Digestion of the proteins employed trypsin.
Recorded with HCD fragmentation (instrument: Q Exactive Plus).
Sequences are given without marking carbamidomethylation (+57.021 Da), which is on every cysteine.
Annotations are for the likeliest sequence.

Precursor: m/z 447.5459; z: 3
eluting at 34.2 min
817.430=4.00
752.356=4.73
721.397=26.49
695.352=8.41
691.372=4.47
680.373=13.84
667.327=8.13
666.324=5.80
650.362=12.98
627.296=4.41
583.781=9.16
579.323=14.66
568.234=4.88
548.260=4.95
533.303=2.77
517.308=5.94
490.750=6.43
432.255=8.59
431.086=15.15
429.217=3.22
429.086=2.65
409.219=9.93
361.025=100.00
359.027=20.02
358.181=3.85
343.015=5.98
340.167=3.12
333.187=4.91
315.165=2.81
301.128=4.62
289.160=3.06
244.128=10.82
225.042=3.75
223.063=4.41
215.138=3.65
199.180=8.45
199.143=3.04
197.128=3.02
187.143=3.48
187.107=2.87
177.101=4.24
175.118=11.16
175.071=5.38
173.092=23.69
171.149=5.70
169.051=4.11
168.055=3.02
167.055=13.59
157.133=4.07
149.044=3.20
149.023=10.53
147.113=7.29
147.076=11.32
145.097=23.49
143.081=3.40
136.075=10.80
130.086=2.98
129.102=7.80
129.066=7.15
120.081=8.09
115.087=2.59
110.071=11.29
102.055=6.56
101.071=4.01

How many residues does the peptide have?
It contains 11 residues.

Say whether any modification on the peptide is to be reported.
No modifications to list.

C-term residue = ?
Arginine, written R.

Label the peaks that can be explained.
y1 = 175.118, y4 = 517.308, y5 = 680.373, y6 = 817.430, y6^2 = 409.219, y7^2 = 490.750, y8^2 = 548.260, y9^2 = 583.781, y10^2 = 627.296, b2 = 175.071, a2 = 147.076, immonium Q = 101.071, immonium H = 110.071, immonium Y = 136.075

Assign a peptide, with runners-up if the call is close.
{"SSADYHYQTLR": "confident"}
Likely also present: TAAAFVSAR (2+, m/z 447.25): b2 = 173.092, b3 = 244.128, b4 = 315.165, y3 = 333.187, y4 = 432.255, y5 = 579.323, y6 = 650.362, y7 = 721.397